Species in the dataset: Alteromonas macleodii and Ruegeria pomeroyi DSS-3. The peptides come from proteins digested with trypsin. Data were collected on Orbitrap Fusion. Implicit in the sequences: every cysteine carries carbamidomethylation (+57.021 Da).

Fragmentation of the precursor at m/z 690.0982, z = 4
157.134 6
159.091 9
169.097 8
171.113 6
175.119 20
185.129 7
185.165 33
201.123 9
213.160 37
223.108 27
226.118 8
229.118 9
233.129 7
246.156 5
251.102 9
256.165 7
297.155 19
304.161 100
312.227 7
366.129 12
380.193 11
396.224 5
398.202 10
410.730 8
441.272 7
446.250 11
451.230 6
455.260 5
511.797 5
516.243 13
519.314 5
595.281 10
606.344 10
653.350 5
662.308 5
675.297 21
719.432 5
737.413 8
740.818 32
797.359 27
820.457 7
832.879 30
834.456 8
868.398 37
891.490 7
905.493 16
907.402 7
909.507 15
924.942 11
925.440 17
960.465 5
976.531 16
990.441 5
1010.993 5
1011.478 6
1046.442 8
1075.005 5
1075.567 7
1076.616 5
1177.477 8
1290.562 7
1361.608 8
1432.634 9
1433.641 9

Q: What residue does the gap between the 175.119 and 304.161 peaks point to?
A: Gap: 129.042 | Match: glutamate (E) | Residue mass: 129.043

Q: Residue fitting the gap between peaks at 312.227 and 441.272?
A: The gap equals 129.045 and corresponds to glutamate (E), which has a residue mass of 129.043.

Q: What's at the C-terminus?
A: The residue is arginine (R).

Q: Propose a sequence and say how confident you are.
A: VLVEPAGATALAALMCGAYRPEPDER
Confidence in the match: very high, 99%

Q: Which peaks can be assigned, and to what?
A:
157.134 → internal AL-CO
169.097 → internal PA
175.119 → y1
185.129 → internal AL
185.165 → a2
201.123 → internal VE-CO
213.160 → b2
226.118 → internal PAG
229.118 → internal VE
256.165 → internal ALA
297.155 → internal PAGA
304.161 → y2
312.227 → b3
398.202 → internal PAGAT
441.272 → b4
516.243 → y4
595.281 → y10++
675.297 → y11++
737.413 → b8
740.818 → y12++
797.359 → y13++
820.457 → b9-H2O
832.879 → y14++
868.398 → y15++
891.490 → b10-H2O
909.507 → b10
924.942 → y16++
925.440 → y16++ iso1
960.465 → y17++
1010.993 → y18++
1075.005 → y20++
Likely co-fragmented peptide: SYDAGVTPAQVAADISTSLAK (3+), giving b2 251.102, b3 366.129, y5 519.314, y6 606.344, y7 719.432, y8 834.456, y9 905.493, y10 976.531